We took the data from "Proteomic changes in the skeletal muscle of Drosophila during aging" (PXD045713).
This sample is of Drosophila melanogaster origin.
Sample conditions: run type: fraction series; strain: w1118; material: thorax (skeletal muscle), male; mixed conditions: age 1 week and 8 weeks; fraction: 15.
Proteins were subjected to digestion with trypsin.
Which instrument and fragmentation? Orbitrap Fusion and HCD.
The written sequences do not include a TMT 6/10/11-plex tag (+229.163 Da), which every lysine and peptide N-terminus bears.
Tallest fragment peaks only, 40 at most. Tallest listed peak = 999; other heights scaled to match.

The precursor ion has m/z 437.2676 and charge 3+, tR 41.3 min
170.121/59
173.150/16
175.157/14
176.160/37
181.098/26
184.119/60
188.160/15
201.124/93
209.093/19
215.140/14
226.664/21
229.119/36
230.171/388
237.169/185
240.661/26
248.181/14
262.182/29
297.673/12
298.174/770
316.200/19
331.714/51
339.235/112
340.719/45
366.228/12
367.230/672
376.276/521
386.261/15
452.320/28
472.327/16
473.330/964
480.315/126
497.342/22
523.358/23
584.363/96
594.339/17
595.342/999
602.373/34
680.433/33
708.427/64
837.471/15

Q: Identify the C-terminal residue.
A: K, lysine.

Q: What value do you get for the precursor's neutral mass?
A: 1308.781 Da, obtained as 3 × (m/z − 1.00728).

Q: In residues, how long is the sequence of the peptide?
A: It has 7 residues.

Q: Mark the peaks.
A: 184.12 -> b1++; 201.12 -> internal ID-CO; 229.12 -> internal ID; 230.17 -> whole tag; 237.17 -> y2++; 240.66 -> b2++; 298.17 -> b3++; 339.24 -> a1+; 367.23 -> b1+; 376.28 -> y1+; 452.32 -> a2+; 473.33 -> y2+; 480.32 -> b2+; 584.36 -> y3-H2O+; 595.34 -> b3+; 602.37 -> y3+; 680.43 -> a4+; 708.43 -> b4+; 837.47 -> b5+

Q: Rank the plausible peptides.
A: HIDIEPK, 0.99

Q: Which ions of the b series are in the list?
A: b1, b2, b3, b4 and b5.